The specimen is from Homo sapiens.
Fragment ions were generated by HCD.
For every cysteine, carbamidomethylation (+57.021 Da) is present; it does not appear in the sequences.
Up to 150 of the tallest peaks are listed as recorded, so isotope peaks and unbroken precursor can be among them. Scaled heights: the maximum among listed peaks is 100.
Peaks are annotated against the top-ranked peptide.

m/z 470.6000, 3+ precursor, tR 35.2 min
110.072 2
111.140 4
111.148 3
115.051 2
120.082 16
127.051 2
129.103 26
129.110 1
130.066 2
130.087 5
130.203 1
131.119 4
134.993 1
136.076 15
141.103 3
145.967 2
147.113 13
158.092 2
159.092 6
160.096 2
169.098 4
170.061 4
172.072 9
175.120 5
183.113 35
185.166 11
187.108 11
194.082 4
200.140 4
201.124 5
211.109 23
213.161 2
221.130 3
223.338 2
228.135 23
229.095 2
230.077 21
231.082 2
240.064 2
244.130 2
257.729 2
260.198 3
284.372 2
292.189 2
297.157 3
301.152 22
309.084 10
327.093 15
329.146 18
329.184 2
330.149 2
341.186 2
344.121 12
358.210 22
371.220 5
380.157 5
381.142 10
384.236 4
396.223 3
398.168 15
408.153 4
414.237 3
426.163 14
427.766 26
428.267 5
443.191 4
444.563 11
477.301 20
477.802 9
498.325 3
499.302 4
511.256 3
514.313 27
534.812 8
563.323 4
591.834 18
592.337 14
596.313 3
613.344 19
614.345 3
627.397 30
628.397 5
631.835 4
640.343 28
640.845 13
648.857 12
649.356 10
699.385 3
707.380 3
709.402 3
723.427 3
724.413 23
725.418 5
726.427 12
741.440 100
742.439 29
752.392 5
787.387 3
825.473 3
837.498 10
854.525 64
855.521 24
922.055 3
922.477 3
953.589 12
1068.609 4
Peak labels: 147.113 = y1, 358.210 = y3, 514.313 = y4, 627.397 = y5, 741.440 = y6, 371.220 = y6 2+, 854.525 = y7, 427.766 = y7 2+, 953.589 = y8, 477.301 = y8 2+, 1068.609 = y9, 534.812 = y9 2+, 563.323 = y10 2+, 591.834 = y11 2+, 648.857 = y12 2+, 228.135 = b2, 129.103 = y1-H2O, 130.087 = y1-NH3, 244.130 = y2-NH3, 341.186 = y3-NH3, 724.413 = y6-NH3, 837.498 = y7-NH3, 640.343 = y12-NH3 2+, 211.109 = b2-NH3, 200.140 = a2, 115.051 = int GG, 172.072 = int NG, 185.166 = int VI-CO, 213.161 = int VI, 229.095 = int NGG, 230.077 = int GGD, 329.146 = int GGDV, 344.121 = int NGGD, 384.236 = int NLR, 231.082 = int GGD isotope, 330.149 = int GGDV isotope, 428.267 = y7 2+ isotope, 477.802 = y8 2+ isotope, 592.337 = y11 2+ isotope, 628.397 = y5 isotope, 640.845 = y12-NH3 2+ isotope, 649.356 = y12 2+ isotope, 725.418 = y6-NH3 isotope, 742.439 = y6 isotope, 855.521 = y7 isotope
Top hit: LNGGDVINLRPNK
Confidence: 99%
Modified residues: none | Calculated mass: 1408.7787 Da | Mass error: -0.3 ppm | Bond coverage: 11 of 12 | Residues whose order the peaks leave open: P11-N12